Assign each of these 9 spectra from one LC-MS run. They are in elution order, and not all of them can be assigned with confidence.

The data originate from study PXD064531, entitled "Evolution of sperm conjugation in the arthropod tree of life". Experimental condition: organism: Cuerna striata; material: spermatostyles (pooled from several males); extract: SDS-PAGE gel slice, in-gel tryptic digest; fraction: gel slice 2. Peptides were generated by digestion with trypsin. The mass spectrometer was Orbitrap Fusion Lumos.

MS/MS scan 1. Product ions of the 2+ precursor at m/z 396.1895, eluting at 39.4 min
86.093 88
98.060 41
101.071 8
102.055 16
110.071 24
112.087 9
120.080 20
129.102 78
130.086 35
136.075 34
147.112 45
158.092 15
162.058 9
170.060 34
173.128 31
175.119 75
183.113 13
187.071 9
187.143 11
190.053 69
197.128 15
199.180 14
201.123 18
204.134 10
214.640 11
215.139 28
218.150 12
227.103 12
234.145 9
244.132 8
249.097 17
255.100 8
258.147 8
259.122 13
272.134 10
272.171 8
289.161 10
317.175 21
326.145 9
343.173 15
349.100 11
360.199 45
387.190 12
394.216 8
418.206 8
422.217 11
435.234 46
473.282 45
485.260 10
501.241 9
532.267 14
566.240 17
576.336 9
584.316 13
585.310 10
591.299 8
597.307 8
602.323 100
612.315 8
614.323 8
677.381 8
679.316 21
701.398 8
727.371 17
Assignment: unidentified

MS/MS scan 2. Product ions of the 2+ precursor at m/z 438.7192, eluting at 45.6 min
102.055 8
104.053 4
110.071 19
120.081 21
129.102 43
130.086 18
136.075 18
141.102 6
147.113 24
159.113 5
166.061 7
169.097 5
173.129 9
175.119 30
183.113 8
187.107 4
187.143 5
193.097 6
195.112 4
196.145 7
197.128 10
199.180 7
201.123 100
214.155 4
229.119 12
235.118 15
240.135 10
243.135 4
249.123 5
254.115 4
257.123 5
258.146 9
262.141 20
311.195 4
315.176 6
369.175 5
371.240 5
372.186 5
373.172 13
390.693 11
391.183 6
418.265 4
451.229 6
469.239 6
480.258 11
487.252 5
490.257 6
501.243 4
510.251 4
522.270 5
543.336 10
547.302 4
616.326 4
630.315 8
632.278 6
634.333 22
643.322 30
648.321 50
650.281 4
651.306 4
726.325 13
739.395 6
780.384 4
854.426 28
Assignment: DLGTVEDK
Assignment confidence: 0.85
Matched peaks:
a2+ 201.123
y6+ 648.321
y1-H2O+ 129.102
y1+ 147.113
y2+ 262.141
y1-NH3+ 130.086
y3-H2O+ 373.172
b2+ 229.119
a3+ 258.146
y6-H2O+ 630.315
imm. E 102.055
y3+ 391.183
y4+ 490.257
b4-H2O+ 369.175

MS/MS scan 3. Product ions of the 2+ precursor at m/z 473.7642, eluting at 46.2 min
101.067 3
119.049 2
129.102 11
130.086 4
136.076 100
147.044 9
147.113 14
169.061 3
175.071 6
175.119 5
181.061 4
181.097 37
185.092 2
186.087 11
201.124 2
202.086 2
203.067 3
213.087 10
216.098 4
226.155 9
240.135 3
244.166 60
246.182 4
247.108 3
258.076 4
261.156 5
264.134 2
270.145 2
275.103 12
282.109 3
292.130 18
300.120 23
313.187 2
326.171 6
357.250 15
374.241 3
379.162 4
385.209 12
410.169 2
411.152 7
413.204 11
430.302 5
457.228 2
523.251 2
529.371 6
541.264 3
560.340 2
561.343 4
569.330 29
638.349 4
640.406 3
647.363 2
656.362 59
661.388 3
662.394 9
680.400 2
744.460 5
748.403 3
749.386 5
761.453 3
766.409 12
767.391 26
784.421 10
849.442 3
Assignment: DSSQVALVK
Assignment confidence: 0.80
Matched peaks:
y1+ 147.113
y1-H2O+ 129.102
a2+ 175.071
y5+ 529.371
y4+ 430.302
y7+ 744.460
y2+ 246.182
y1-NH3+ 130.086
y6-NH3+ 640.406
b2+ 203.067
Probably mixed in: YQSPDLPK/2 at m/z 474.25, with y2+ 244.166, b2+ 292.130, y3+ 357.250, b3+ 379.162, y5+ 569.330, y6+ 656.362, y7+ 784.421

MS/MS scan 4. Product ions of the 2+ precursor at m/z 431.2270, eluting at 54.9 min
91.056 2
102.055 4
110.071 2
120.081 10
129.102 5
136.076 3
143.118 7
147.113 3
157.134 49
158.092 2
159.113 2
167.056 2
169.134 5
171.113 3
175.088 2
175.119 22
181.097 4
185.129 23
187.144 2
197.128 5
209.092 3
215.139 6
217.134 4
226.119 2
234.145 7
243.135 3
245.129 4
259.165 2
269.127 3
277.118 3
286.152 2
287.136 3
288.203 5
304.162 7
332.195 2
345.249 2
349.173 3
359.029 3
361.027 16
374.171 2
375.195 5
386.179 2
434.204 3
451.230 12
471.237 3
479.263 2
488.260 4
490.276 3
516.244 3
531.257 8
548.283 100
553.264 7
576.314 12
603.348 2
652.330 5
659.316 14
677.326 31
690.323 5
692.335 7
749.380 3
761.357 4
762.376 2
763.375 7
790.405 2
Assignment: ALEPFER
Assignment confidence: 0.98
Matched peaks:
y4+ 548.283
a2+ 157.134
y5+ 677.326
b2+ 185.129
y1+ 175.119
y5-H2O+ 659.316
y3+ 451.230
imm. F 120.081
y4-NH3+ 531.257
y2+ 304.162
internal LE-CO 215.139
imm. E 102.055
internal PF 245.129
internal PF-CO 217.134
internal LE 243.135
y3-NH3+ 434.204
y2-NH3+ 287.136
internal FE 277.118
internal EPF 374.171
y6+ 790.405
y1-NH3+ 158.092
y2-H2O+ 286.152

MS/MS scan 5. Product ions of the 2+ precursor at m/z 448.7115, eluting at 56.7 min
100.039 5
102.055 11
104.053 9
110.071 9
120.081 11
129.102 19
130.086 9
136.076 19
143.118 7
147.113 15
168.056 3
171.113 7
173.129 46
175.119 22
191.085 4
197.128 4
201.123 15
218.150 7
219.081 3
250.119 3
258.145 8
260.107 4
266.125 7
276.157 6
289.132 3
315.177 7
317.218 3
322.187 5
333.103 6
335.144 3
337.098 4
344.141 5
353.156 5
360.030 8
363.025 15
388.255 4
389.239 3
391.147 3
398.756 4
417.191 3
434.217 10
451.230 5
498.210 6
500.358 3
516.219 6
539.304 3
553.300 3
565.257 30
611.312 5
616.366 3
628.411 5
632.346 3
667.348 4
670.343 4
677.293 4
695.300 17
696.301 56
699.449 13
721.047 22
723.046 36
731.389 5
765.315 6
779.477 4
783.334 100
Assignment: ISMMQMR
Assignment confidence: 0.90
Matched peaks:
y6+ 783.334
y5+ 696.301
a2+ 173.129
y4+ 565.257
y1+ 175.119
b2+ 201.123
y3+ 434.217
imm. M 104.053
y6-H2O+ 765.315
internal MQ 260.107
internal SM-CO 191.085
internal MMQ 391.147
y3-NH3+ 417.191
y2-NH3+ 289.132
internal SM 219.081

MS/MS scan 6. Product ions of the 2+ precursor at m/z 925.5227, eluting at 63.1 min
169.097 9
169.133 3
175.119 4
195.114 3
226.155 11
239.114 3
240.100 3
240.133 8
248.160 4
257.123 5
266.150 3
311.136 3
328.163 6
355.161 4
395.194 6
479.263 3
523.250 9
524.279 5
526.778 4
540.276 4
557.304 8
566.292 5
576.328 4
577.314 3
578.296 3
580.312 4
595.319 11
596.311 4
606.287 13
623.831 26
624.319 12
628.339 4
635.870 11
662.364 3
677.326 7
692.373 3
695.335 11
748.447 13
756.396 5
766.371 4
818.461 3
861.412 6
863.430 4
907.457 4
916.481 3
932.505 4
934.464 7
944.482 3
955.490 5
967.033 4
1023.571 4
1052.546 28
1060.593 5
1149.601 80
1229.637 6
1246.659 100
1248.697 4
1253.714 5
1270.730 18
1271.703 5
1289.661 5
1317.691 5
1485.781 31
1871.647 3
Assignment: [Gln->pyro-Glu]-QKDPKPLKNEITNLTK
Assignment confidence: 0.90
Matched peaks:
y11+ 1270.730
y13++ 748.447
y11++ 635.870
b2+ 240.133
y9+ 1060.593
y11-NH3+ 1253.714
y8+ 932.505
b5+ 580.312
y2+ 248.160
y5+ 576.328
b3+ 355.161
y7+ 818.461

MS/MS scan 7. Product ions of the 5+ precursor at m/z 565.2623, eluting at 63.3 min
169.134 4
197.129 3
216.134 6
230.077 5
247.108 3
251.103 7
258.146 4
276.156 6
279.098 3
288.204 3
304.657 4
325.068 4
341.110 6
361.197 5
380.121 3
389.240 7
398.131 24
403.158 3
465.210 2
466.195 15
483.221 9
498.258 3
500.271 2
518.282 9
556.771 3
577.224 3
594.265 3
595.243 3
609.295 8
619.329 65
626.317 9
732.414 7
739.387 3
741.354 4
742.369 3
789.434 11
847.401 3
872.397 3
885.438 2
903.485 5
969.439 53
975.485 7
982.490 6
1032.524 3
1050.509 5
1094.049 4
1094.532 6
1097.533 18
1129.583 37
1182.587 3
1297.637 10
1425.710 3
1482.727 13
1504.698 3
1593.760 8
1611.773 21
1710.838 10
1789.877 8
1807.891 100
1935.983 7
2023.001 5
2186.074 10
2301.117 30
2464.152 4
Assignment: NDEYDYSKPVEGQTVKPMDQHWR
Assignment confidence: 0.99
Matched peaks:
y15+ 1807.891
y7+ 969.439
y19+ 2301.117
y13+ 1611.773
y8+ 1097.533
y12+ 1482.727
y10+ 1297.637
y18+ 2186.074
y14+ 1710.838
y4+ 626.317
y4-NH3+ 609.295
y15-H2O+ 1789.877
y13-H2O+ 1593.760
internal YS 251.103
y16+ 1935.983
internal SK 216.134
b3-H2O+ 341.110
y17+ 2023.001
b2+ 230.077
y2+ 361.197
internal PV-CO 169.134
y20+ 2464.152
y5+ 741.354
internal YD 279.098
y3+ 498.258
y11+ 1425.710
internal PV 197.129
y6+ 872.397
y14-NH3++ 847.401

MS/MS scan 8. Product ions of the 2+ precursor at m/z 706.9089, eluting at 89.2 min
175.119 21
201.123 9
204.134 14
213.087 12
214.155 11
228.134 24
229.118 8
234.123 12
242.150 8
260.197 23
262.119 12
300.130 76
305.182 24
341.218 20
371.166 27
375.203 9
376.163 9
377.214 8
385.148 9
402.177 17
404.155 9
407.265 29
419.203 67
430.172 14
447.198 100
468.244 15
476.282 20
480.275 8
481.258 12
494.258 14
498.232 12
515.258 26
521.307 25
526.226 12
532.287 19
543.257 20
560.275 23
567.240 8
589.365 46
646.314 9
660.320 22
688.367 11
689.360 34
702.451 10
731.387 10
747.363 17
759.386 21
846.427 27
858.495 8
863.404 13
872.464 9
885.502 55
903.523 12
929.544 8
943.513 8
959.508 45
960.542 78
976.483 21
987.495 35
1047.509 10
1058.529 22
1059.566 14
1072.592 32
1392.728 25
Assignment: NLILTYNLRHR
Assignment confidence: 0.50
Matched peaks:
y7+ 959.508
y8+ 1072.592
b2+ 228.134
y1+ 175.119
b3+ 341.218
Probably mixed in: KTESVDVLDAVGSNIIVTTR/3 at m/z 706.39, with y3+ 377.214, y4+ 476.282, y5+ 589.365, b6+ 660.320, y6+ 702.451, b7+ 759.386, y8+ 903.523, y9+ 960.542, b9+ 987.495, b10+ 1058.529

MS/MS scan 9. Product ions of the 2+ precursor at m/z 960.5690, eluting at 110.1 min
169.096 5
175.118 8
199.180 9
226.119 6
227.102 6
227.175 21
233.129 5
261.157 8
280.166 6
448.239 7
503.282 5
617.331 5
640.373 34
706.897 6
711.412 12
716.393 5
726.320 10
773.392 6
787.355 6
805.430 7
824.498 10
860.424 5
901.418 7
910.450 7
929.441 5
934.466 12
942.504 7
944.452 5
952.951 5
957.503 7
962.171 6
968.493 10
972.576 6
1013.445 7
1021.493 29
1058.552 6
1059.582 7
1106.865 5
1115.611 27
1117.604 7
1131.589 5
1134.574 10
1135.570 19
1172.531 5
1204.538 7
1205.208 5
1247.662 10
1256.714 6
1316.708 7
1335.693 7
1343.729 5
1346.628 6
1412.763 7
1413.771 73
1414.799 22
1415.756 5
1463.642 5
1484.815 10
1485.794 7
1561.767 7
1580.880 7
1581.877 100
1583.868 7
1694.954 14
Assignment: LLLPAPSIGSFIAPPGTIR
Assignment confidence: 0.90
Matched peaks:
y6+ 640.373
y11+ 1115.611
b2+ 227.175
y7+ 711.412
y8+ 824.498
a2+ 199.180
y1+ 175.118
y14+ 1412.763
y16+ 1580.880
y14++ 706.897